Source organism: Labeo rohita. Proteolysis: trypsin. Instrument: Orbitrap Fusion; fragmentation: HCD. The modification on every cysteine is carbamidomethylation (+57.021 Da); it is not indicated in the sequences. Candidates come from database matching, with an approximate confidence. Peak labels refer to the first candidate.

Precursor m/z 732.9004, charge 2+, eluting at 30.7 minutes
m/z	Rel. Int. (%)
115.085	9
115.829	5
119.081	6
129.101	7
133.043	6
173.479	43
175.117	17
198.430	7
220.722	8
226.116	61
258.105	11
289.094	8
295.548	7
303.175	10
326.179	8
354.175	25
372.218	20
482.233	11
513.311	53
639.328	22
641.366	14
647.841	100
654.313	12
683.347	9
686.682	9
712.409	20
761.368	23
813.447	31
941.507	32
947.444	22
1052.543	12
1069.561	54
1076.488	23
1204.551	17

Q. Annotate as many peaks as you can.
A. y1 = 175.117, int PQ = 226.116, y2 = 303.175, int PQQ = 354.175, int PQQQ = 482.233, y4 = 513.311, y11-NH3²⁺ = 639.328, y5 = 641.366, y11²⁺ = 647.841, int PQQQTA = 654.313, y6 = 712.409, y7 = 813.447, y8 = 941.507, y9-NH3 = 1052.543, y9 = 1069.561

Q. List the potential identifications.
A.
1) VAPQQQTAQPIQR | 99%
Probably mixed in: TCQEWSSQSPQK (2+, m/z 733.32): y3 = 372.218, y7 = 761.368, y8 = 947.444, y9 = 1076.488, y10 = 1204.551